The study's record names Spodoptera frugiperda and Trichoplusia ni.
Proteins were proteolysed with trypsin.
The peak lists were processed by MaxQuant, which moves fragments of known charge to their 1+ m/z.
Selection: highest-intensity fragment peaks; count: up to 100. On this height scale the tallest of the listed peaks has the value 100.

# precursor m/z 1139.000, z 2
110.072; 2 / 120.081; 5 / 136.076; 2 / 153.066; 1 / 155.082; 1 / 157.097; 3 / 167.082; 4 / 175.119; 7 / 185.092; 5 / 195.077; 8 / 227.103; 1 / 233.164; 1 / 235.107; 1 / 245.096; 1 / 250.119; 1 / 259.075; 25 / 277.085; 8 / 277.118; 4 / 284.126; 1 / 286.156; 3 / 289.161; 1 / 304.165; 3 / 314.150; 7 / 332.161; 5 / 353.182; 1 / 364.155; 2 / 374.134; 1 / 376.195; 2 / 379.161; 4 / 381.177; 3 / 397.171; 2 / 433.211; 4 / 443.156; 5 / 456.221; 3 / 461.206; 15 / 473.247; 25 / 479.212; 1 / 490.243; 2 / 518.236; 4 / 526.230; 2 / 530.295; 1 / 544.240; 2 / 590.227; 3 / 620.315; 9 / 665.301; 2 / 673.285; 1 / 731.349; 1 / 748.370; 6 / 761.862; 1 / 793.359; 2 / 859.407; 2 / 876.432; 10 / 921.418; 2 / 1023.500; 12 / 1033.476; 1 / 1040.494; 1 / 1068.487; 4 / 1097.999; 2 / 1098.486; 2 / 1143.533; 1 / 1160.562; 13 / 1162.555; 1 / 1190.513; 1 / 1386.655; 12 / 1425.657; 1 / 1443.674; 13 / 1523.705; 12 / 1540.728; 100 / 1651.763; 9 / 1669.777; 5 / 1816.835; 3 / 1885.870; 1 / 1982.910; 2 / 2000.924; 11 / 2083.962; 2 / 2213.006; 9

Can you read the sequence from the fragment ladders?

The neutral mass of the precursor (m/z 1139.000, 2+) is 2275.985 Da.

y series read C-terminus first; origin at water plus a proton (19.018):
y1 175.119: +156.101 = R
y2 289.161: +114.042 = N
y3 376.195: +87.034 = S
y4 473.247: +97.052 = P
y5 620.315: +147.068 = F
y6 748.370: +128.055 = Q
y7 876.432: +128.062 = Q
y8 1023.500: +147.068 = F
y9 1160.562: +137.062 = H
y11 1386.655: +226.093 = a gap, perhaps E + P
y12 1443.674: +57.019 = G
y13 1540.728: +97.054 = P
y14 1669.777: +129.049 = E
y15 1816.835: +147.058 = F
y17 2000.924: +184.089 = a gap, perhaps P + S
Remaining mass between the last y ion and MH+: 276.07 = a gap, perhaps E + M(+15.99)

b series (read from the N-terminus; start 1.007, a proton):
b2 277.085: +276.078 = a gap, perhaps E + M(+15.99)
b3 374.134: +97.049 = P

From b 374.134, y 1816.835 and the neutral mass: 87.03 = S

Partial sequence: {276.078}PSFEPG{226.093}HFQQFPSNR.

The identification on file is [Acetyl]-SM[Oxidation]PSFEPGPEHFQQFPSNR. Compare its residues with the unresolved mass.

Gap 276.078 -> [Acetyl]-SM[Oxidation] (276.078)
Gap 226.093 -> PE (226.095)
Its calculated mass is 2275.996 Da, and the precursor gives 2275.985.

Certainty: firm
Identified fragments: 110.072 -> Imm-H | 120.081 -> Imm-F | 155.082 -> int(PG) | 157.097 -> int(PS-CO) | 167.082 -> int(PS-H2O) | 175.119 -> y1 | 185.092 -> int(PS) | 227.103 -> int(EP) | 235.107 -> int(SF) | 245.096 -> int(M[Oxidation]P) | 259.075 -> b2-H2O | 277.085 -> b2 | 277.118 -> int(FE) | 284.126 -> int(EPG) | 289.161 -> y2 | 314.150 -> int(PSF-H2O) | 332.161 -> int(PSF) | 374.134 -> b3 | 376.195 -> y3 | 381.177 -> int(EPGP) | 397.171 -> b4-CH4SO | 443.156 -> b4-H2O | 456.221 -> y4-NH3 | 461.206 -> int(PSFE) | 473.247 -> y4 | 518.236 -> int(PGPEH) | 544.240 -> b5-CH4SO | 590.227 -> b5-H2O | 620.315 -> y5 | 665.301 -> int(PGPEHF) | 673.285 -> b6-CH4SO | 731.349 -> y6-NH3 | 748.370 -> y6 | 761.862 -> y13-H2O²⁺ | 859.407 -> y7-NH3 | 876.432 -> y7 | 1023.500 -> y8 | 1143.533 -> y9-NH3 | 1160.562 -> y9 | 1190.513 -> b11-CH4SO | 1386.655 -> y11 | 1425.657 -> y12-H2O | 1443.674 -> y12 | 1523.705 -> y13-NH3 | 1540.728 -> y13 | 1651.763 -> y14-H2O | 1669.777 -> y14 | 1816.835 -> y15 | 1885.870 -> y16-H2O | 1982.910 -> y17-H2O | 2000.924 -> y17 | 2083.962 -> y18-CH4SO